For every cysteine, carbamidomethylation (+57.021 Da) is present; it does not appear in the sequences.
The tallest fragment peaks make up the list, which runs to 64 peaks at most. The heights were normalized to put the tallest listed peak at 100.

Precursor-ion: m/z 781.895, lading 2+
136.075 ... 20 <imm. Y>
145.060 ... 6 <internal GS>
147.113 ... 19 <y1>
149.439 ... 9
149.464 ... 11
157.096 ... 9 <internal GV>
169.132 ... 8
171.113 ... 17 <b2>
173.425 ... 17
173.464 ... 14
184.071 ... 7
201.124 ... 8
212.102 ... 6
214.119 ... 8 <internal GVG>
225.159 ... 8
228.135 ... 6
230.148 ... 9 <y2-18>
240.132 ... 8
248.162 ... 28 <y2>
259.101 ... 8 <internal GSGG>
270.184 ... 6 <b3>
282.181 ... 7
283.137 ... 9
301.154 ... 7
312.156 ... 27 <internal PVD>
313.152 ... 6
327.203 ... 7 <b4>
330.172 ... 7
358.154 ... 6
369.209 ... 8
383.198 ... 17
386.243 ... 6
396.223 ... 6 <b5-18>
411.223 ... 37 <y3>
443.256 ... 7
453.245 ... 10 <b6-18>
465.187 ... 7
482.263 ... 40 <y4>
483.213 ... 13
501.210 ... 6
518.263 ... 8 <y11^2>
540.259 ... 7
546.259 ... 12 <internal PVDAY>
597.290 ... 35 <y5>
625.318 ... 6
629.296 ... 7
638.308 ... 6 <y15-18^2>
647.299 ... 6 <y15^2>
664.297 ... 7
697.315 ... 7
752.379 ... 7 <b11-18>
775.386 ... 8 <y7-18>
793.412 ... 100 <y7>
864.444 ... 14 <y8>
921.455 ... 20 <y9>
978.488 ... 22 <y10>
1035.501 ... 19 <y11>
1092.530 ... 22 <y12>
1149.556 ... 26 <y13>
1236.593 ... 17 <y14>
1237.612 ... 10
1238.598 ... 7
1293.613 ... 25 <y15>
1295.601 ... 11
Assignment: LGVGSGGGGGAPVDAYTK
Certainty: very strong, 99%
Mods: none
Formula: C67H107N19O24
Explained intensity: 69%
Bonds covered: 15 of 17
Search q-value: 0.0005
Protein: Hep/Hag repeat protein (HMPREF0397_0351, D5RAW6)
Observed mass: 1561.775 Da
Order not fixed by the main ion series: L1-G2, P12-V13

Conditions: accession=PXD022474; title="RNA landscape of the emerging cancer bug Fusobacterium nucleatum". Taxon: Fusobacterium nucleatum subsp. nucleatum ATCC 23726. Sample details: strain: ATCC 23726. Protease: trypsin. The spectra come from Orbitrap Fusion, and fragmentation was by HCD.